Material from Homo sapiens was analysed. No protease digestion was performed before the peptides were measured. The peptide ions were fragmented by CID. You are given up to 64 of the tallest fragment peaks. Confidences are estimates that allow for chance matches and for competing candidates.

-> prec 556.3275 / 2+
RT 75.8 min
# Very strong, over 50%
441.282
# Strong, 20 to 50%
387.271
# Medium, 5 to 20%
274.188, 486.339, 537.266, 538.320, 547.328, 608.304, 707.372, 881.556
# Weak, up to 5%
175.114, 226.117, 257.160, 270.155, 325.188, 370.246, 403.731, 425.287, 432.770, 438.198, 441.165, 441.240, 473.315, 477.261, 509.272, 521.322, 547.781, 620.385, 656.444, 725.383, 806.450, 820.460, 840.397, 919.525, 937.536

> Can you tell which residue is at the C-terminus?
R = arginine.

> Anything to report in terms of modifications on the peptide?
No, none.

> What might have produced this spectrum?
ETPQVAVIVR
Probability: 99%
Other possibilities: nothing close

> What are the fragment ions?
226.12 [PQ internal], 257.16 [y2-17], 274.19 [y2], 325.19 [PQV internal], 370.25 [y3-17], 387.27 [y3], 432.77 [y8-17^2], 438.20 [b4-18], 441.28 [y8^2], 486.34 [y4], 537.27 [b5-18], 547.33 [p-18^2], 608.30 [b6-18], 656.44 [y6], 707.37 [b7-18], 725.38 [b7], 820.46 [b8-18], 881.56 [y8], 919.53 [b9-18], 937.54 [b9]